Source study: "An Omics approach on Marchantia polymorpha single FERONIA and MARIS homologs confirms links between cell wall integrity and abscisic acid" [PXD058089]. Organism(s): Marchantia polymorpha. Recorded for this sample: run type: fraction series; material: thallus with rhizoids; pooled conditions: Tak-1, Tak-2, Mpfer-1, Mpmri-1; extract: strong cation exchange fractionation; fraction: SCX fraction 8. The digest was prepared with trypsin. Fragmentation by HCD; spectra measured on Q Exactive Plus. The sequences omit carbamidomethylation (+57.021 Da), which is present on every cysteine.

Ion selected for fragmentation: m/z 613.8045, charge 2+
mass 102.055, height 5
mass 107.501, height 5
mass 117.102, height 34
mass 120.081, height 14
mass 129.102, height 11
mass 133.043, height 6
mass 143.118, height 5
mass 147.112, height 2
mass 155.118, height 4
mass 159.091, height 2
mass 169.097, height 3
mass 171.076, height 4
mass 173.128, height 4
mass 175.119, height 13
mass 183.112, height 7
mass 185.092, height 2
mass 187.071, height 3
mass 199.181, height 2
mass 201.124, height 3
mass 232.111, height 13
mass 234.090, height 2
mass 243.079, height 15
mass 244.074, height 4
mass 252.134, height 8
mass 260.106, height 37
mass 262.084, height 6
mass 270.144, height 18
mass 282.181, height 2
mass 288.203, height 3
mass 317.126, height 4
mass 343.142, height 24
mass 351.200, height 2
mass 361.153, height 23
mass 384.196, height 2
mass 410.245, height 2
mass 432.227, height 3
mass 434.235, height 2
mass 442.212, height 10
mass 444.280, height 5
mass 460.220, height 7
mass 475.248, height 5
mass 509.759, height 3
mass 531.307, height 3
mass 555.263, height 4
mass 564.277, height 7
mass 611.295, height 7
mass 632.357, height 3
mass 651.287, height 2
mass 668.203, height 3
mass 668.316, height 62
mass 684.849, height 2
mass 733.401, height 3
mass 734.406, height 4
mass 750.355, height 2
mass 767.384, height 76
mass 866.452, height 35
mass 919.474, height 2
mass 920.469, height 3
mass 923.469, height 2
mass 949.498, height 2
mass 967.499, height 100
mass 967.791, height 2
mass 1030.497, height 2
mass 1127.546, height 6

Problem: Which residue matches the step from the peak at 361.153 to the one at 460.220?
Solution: The step is 99.067; valine (V) has residue mass 99.068 and matches it.

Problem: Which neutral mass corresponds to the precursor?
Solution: First m/z − 1.00728, then × 2: 1225.594 Da.

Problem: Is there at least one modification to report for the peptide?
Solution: Negative.

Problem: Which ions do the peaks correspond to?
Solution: [(175.12, "y1+"), (288.20, "y2+"), (611.30, "y4+"), (668.32, "y5+"), (767.38, "y6+"), (384.20, "y6++"), (866.45, "y7+"), (967.50, "y8+"), (260.11, "b2+"), (361.15, "b3+"), (460.22, "b4+"), (434.24, "y3-NH3+"), (651.29, "y5-NH3+"), (750.36, "y6-NH3+"), (949.50, "y8-H2O+"), (475.25, "y8-H2O++"), (555.26, "y9-H2O++"), (343.14, "b3-H2O+"), (442.21, "b4-H2O+"), (232.11, "a2+"), (432.23, "a4+"), (173.13, "TV-CO internal"), (183.11, "TV-H2O internal"), (201.12, "TV internal"), (234.09, "CT-CO internal"), (244.07, "CT-H2O internal"), (262.08, "CT internal"), (317.13, "VGC internal"), (133.04, "imm(C(cam))")]

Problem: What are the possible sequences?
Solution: VCTVVGCYIR
Confidence in the match: 0.99
Other possibilities: none found

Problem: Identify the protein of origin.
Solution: Uncharacterized protein (AXG93_2018s1110, A0A176WDF3), residues 57 to 66 (shared; other genes: 1).

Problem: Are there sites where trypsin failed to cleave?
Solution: None present.